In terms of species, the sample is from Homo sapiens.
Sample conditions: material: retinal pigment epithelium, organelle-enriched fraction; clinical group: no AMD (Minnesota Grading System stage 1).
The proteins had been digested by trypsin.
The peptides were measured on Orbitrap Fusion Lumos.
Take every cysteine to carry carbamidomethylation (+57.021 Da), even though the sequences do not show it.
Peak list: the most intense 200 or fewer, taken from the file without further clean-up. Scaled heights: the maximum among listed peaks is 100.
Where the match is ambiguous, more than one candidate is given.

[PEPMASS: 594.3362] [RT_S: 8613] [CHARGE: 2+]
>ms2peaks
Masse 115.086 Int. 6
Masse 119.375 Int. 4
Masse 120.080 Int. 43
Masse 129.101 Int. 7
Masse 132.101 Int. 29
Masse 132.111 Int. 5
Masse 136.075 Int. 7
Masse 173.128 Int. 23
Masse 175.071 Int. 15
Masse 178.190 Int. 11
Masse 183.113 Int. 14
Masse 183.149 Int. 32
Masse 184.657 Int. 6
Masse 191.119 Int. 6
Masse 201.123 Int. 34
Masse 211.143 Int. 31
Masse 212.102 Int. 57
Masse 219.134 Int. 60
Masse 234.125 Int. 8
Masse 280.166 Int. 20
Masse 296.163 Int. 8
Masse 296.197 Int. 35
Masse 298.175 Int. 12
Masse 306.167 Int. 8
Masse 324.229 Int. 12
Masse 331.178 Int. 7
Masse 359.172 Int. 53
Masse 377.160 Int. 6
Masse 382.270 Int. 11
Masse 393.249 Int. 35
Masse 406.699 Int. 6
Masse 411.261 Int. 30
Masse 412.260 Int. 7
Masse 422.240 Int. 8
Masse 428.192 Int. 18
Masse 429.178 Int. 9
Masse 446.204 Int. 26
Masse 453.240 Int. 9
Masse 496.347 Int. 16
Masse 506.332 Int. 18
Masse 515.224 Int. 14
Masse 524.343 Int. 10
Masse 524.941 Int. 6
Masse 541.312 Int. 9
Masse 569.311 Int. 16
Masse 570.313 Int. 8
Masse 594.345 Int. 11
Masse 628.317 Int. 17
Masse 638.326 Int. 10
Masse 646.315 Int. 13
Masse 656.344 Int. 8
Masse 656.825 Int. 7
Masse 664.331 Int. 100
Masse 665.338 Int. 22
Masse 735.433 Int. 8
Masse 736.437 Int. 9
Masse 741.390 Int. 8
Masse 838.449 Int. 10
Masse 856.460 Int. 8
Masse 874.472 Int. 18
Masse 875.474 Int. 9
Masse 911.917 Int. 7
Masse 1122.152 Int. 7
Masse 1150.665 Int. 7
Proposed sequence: ISLPLPNFSSL, 0.99
Monoisotopic mass: 1186.6598 Da
Mass error: -1.6 ppm
Intensity explained: 77%
Backbone bonds with an ion: 8 of 10
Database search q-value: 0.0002
From protein: Vimentin (VIM, P08670)
Taxon: Homo sapiens
Measured neutral mass: 1186.658 Da
Stretches of unproven order: I1-S2, P6-N7
Peak labels:
| m/z | ion |
|---|---|
| 120.080 | immonium F |
| 132.101 | y1 |
| 173.128 | a2 |
| 175.071 | SS internal |
| 183.113 | b2-H2O |
| 183.149 | LP-CO internal |
| 201.123 | b2 |
| 211.143 | LP internal |
| 212.102 | PN internal |
| 219.134 | y2 |
| 280.166 | SLP-H2O internal |
| 296.197 | b3-H2O |
| 298.175 | SLP internal |
| 306.167 | y3 |
| 324.229 | LPL internal |
| 359.172 | PNF internal |
| 393.249 | b4-H2O |
| 411.261 | b4 |
| 412.260 | b4 13C |
| 422.240 | PLPN internal |
| 446.204 | PNFS internal |
| 453.240 | y4 |
| 496.347 | a5 |
| 506.332 | b5-H2O |
| 524.343 | b5 |
| 569.311 | PLPNF internal |
| 570.313 | PLPNF internal 13C |
| 646.315 | y6-H2O |
| 656.344 | PLPNFS internal |
| 664.331 | y6 |
| 665.338 | y6 13C |
| 735.433 | b7 |
| 856.460 | y8-H2O |
| 874.472 | y8 |
| 875.474 | y8 13C |